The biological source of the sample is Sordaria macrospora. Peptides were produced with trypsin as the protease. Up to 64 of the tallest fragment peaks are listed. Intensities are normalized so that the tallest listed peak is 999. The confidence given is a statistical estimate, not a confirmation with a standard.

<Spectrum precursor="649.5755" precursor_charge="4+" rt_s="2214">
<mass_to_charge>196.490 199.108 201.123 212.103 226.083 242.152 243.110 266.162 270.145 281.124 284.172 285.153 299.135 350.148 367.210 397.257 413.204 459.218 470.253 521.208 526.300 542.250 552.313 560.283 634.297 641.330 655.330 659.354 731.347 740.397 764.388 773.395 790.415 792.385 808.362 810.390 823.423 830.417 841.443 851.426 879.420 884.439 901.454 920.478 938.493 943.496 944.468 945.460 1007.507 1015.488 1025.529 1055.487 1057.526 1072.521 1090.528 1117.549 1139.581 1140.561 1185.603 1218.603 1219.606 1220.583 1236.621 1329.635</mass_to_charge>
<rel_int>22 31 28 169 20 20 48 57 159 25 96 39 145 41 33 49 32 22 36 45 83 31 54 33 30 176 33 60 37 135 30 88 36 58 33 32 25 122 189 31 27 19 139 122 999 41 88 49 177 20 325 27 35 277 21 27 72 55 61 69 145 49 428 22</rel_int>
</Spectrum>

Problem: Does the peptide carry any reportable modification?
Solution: Negative.

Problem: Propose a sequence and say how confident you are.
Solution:
1. SSIGNPDHPLVNQPNSPTVDELHK, 99%

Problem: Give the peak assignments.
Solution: 938.493 -> y8, 1236.621 -> y11, 1025.529 -> y9, 841.443 -> y7, 1007.507 -> y9-H2O, 641.330 -> y5, 212.103 -> int. NP, 270.145 -> b3-H2O, 299.135 -> int. PNS, 1219.606 -> y11-NH3, 740.397 -> y6, 920.478 -> y8-H2O, 284.172 -> y2, 526.300 -> y4, 1139.581 -> y10, 1218.603 -> y11-H2O, 659.354 -> int. PDHPLV, 266.162 -> y2-H2O, 552.313 -> int. PLVNQ, 397.257 -> y3, 243.110 -> int. NQ, 350.148 -> int. PDH, 731.347 -> y13-NH3^2+, 808.362 -> b8, 560.283 -> int. PDHPL, 655.330 -> int. PTVDEL, 413.204 -> int. PTVD, 542.250 -> int. PTVDE, 199.108 -> int. PT, 201.123 -> int. SI, 1117.549 -> b11, 281.124 -> int. PNS-H2O, 823.423 -> y7-H2O, 459.218 -> b5